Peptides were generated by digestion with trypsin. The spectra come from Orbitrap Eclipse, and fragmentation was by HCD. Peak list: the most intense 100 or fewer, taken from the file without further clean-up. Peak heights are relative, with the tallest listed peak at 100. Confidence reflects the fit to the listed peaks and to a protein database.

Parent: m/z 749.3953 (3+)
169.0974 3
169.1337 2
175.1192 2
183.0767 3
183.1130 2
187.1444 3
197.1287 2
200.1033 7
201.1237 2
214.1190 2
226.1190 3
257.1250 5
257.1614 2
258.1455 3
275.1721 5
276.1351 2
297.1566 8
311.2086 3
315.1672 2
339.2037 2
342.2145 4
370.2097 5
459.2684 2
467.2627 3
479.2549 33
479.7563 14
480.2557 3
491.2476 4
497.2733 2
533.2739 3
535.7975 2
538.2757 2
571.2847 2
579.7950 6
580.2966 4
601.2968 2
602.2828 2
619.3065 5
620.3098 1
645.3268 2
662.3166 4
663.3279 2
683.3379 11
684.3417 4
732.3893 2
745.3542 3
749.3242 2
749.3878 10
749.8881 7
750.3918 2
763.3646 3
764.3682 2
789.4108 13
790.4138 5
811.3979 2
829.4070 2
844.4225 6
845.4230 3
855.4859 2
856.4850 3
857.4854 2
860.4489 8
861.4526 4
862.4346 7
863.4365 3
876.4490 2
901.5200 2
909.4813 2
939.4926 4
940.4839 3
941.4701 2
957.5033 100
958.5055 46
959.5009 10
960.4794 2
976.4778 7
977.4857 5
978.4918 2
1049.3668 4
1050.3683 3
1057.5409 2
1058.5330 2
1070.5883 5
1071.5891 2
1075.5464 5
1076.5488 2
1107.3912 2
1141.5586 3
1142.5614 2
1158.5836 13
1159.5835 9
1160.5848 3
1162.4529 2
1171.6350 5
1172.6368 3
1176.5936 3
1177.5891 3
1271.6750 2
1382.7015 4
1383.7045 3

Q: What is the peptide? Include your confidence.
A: AQGLYETVNVTIPAGIQTDQK - 0.99

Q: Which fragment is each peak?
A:
m/z 957.5033: y(9)+
m/z 958.5055: y(9)+ isotope
m/z 479.2549: y(9)++
m/z 479.7563: y(9)++ isotope
m/z 1158.5836: b(11)-H2O+
m/z 789.4108: y(7)+
m/z 959.5009: y(9)+ 2nd isotope
m/z 1159.5835: b(11)-H2O+ isotope
m/z 860.4489: y(8)+
m/z 297.1566: int TVN-H2O
m/z 200.1033: b(2)+
m/z 976.4778: b(9)+
m/z 862.4346: b(8)+
m/z 844.4225: b(8)-H2O+
m/z 619.3065: y(5)+
m/z 790.4138: y(7)+ isotope
m/z 257.1250: b(3)+
m/z 370.2097: b(4)+
m/z 1171.6350: y(11)+
m/z 1075.5464: b(10)+
m/z 1070.5883: y(10)+
m/z 977.4857: b(9)+ isotope
m/z 275.1721: y(2)+
m/z 662.3166: b(6)+
m/z 491.2476: y(4)+
m/z 861.4526: y(8)+ isotope
m/z 939.4926: y(9)-H2O+
m/z 342.2145: a(4)+
m/z 1177.5891: b(11)+ isotope
m/z 480.2557: y(9)++ 2nd isotope
m/z 1176.5936: b(11)+
m/z 226.1190: int PAG
m/z 169.0974: int PA
m/z 258.1455: y(2)-NH3+
m/z 745.3542: b(7)-H2O+
m/z 183.0767: b(2)-NH3+
m/z 940.4839: y(9)-NH3+
m/z 845.4230: b(8)-H2O+ isotope
m/z 533.2739: b(5)+
m/z 763.3646: b(7)+
m/z 863.4365: b(8)+ isotope
m/z 1172.6368: y(11)+ isotope
m/z 467.2627: int PAGIQ
m/z 1160.5848: b(11)-H2O+ 2nd isotope
m/z 214.1190: int VN
m/z 339.2037: int IPAG
m/z 1076.5488: b(10)+ isotope
m/z 1071.5891: y(10)+ isotope
m/z 315.1672: int TVN
m/z 732.3893: y(6)+
m/z 602.2828: y(5)-NH3+
m/z 257.1614: y(2)-H2O+
m/z 1057.5409: b(10)-H2O+
m/z 1271.6750: b(12)-H2O+
m/z 978.4918: b(9)+ 2nd isotope
m/z 601.2968: y(5)-H2O+
m/z 183.1130: int TV-H2O
m/z 535.7975: y(10)++
m/z 201.1237: int TV
m/z 764.3682: b(7)+ isotope
m/z 620.3098: y(5)+ isotope

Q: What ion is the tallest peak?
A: m/z 957.5033 = y(9)+; the last 9 residues (PAGIQTDQK), charge 1+.